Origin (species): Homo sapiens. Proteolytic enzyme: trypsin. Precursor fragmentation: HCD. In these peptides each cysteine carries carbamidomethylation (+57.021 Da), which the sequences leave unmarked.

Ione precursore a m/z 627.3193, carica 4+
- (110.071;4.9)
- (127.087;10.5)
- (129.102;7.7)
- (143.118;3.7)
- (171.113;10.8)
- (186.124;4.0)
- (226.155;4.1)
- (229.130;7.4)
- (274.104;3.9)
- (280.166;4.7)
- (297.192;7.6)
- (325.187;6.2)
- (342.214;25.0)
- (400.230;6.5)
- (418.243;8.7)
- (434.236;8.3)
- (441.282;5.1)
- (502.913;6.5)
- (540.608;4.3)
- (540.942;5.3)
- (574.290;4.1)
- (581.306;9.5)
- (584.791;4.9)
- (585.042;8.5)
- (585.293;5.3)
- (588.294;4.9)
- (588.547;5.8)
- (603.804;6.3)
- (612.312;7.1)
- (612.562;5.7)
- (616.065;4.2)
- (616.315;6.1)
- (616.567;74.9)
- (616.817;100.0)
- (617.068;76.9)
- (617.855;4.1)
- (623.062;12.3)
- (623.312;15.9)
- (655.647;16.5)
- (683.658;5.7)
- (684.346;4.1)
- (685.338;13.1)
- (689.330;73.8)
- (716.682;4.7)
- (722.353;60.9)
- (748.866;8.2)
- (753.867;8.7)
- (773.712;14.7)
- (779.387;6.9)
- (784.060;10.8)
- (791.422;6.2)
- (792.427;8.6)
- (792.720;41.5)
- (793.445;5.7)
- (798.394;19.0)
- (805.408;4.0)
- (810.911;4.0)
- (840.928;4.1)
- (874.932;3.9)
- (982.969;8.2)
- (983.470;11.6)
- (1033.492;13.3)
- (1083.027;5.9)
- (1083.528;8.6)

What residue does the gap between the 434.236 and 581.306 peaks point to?
With a residue mass of 147.068, phenylalanine (F) matches the gap of 147.070.

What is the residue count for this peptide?
It contains 21 residues.

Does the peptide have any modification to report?
Yes. What should be reported: carbamylation on the N-terminus.

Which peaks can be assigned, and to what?
mz,ion
434.236,y4
581.306,y5
603.804,y10 2+
685.338,y11 2+
753.867,y12 2+
502.913,y12 3+
540.608,y13 3+
874.932,y14 2+
982.969,y16 2+
655.647,y16 3+
1033.492,y17 2+
689.330,y17 3+
1083.027,y18 2+
722.353,y18 3+
784.060,y20 3+
588.294,y20 4+
342.214,b3
441.282,b4
229.130,y2-NH3
325.187,b3-NH3
129.102,a1
186.124,a2
623.062,p-NH3 4+
110.071,imm. H
540.942,y13 3+ isotope
588.547,y20 4+ isotope
623.312,p-NH3 4+ isotope
983.470,y16 2+ isotope
1083.528,y18 2+ isotope

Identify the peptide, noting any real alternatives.
[Carbamyl]-IGKVTSEELHYFVQNHFTSAR, 0.98